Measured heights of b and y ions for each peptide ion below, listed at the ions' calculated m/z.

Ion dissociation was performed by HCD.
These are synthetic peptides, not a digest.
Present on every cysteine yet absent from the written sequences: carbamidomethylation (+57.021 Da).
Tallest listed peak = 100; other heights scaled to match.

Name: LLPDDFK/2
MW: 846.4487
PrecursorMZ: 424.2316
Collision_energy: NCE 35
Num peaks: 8
147.113 28 y1
227.175 18 b2
294.181 94 y2
311.148 24 y5^2
409.208 32 y3
524.235 34 y4
621.288 100 y5
734.372 3 y6

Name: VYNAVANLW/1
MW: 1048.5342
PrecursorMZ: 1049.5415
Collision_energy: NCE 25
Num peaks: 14
205.097 1 y1
263.139 3 b2
318.181 7 y2
377.182 16 b3
432.224 3 y3
448.219 74 b4
503.261 9 y4
547.287 41 b5
602.330 5 y5
618.325 26 b6
673.367 3 y6
732.367 27 b7
787.410 3 y7
845.452 100 b8

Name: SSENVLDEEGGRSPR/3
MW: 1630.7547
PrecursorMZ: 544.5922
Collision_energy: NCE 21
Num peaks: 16
175.071 12 b2
286.667 1 y5^2
304.114 3 b3
315.178 2 y6^2
379.699 1 y7^2
418.157 5 b4
444.220 5 y8^2
501.734 25 y9^2
517.225 14 b5
558.276 100 y10^2
607.810 20 y11^2
630.309 2 b6
664.831 42 y12^2
729.353 39 y13^2
745.336 1 b7
772.869 4 y14^2

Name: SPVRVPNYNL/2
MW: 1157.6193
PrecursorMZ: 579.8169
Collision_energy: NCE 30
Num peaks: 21
132.102 9 y1
185.092 13 b2
246.145 29 y2
270.169 3 b5^2
284.160 3 b3
318.695 4 b6^2
375.716 25 b7^2
409.208 5 y3
440.262 36 b4
457.248 31 b8^2
514.270 17 b9^2
536.301 3 y9^2
539.330 66 b5
620.304 18 y5
636.383 5 b6
719.372 5 y6
750.426 100 b7
875.473 12 y7
913.489 84 b8
974.542 8 y8
1027.532 25 b9

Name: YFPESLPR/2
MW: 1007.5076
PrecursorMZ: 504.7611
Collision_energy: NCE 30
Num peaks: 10
175.119 1 y1
272.172 3 y2
311.139 8 b2
349.695 100 y6^2
385.256 2 y3
423.229 4 y7^2
472.288 27 y4
601.330 17 y5
698.383 92 y6
845.452 1 y7

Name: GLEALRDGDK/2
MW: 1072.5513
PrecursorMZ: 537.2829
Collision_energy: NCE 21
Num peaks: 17
147.113 41 y1
171.113 33 b2
300.155 7 b3
319.161 100 y3
371.193 6 b4
387.709 21 y7^2
434.188 8 y4
452.230 57 y8^2
484.277 6 b5
508.772 9 y9^2
590.289 14 y5
640.378 7 b6
703.373 21 y6
755.405 88 b7
774.410 35 y7
903.453 35 y8
927.453 64 b9

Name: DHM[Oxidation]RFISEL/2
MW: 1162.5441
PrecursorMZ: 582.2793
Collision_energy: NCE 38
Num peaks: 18
132.102 37 y1
253.093 100 b2
261.145 3 y2
278.618 22 b4^2
348.177 5 y3
352.153 42 b5^2
400.129 4 b3
408.695 13 b6^2
452.211 16 b7^2
516.732 5 b8^2
524.766 4 y8^2
556.230 18 b4
703.298 22 b5
764.430 21 y6
816.382 10 b6
903.414 5 b7
911.466 14 y7
1032.457 6 b8